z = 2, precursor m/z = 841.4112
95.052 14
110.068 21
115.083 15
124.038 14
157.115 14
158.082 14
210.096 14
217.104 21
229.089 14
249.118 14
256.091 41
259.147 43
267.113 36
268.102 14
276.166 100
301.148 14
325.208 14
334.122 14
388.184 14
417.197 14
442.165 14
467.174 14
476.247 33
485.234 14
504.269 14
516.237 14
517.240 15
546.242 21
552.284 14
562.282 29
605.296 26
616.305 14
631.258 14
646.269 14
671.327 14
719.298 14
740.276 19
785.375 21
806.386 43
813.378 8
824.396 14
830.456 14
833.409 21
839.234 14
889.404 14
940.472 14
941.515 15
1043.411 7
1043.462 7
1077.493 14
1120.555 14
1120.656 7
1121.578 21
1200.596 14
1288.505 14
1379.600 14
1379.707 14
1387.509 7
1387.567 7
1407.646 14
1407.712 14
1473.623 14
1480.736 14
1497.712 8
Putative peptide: RFEEHLQHEAETR
How sure: 90%
Modified residues: none | Molecular formula: C71H108N24O24 | Theoretical neutral mass: 1680.7968 Da | Share of listed intensity explained: 27% | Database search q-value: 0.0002 | Order not fixed by the main ion series: R1-E4, H5-Q7, A10-E11, T12-R13
What each peak is:
mz,ion
276.166,y2 +TR
476.247,y4 +AE
605.296,y5 +E
1120.555,y9
562.282,b4
940.472,b7 +HLQ
1077.493,b8 +H
259.147,y2-NH3
388.184,y3-NH3
552.284,y9-NH3^2
616.305,y10-H2O^2

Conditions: Enzyme used for proteolysis: trypsin.